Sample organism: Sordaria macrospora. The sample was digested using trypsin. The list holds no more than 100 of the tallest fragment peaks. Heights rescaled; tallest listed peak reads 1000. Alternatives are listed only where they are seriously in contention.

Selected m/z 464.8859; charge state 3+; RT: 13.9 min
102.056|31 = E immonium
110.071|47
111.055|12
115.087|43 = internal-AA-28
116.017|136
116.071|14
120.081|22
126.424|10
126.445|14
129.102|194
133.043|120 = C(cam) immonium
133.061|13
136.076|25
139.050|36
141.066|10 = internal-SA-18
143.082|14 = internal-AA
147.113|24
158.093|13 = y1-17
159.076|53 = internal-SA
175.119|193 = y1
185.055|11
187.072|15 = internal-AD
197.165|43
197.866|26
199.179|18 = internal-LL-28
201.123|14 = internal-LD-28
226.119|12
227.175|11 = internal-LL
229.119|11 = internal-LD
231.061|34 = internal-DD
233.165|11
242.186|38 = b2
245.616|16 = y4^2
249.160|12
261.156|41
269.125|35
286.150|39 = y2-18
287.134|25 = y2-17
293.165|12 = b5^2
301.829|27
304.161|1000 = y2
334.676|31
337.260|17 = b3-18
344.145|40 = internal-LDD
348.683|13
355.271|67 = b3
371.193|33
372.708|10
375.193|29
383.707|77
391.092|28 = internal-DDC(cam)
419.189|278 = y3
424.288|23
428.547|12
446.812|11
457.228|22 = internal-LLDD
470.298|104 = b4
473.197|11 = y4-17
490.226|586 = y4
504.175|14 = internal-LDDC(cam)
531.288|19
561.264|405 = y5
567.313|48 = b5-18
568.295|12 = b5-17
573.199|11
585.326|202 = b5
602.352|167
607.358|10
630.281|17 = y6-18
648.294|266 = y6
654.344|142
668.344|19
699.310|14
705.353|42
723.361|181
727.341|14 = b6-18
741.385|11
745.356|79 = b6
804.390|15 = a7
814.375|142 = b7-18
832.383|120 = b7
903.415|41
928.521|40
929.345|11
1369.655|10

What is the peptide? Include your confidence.
KLLDDC(cam)SAADER
Confidence in the match: 99%

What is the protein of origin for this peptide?
J domain-containing protein (SMACR_01211, A0A8S8ZQ27), residues 279 to 290.

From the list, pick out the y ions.
y1, y2, y3, y4, y5 and y6.

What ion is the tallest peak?
m/z 304.161 = y2; the last 2 residues (ER), charge 1+.

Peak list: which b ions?
b2, b3, b4, b5, b6 and b7.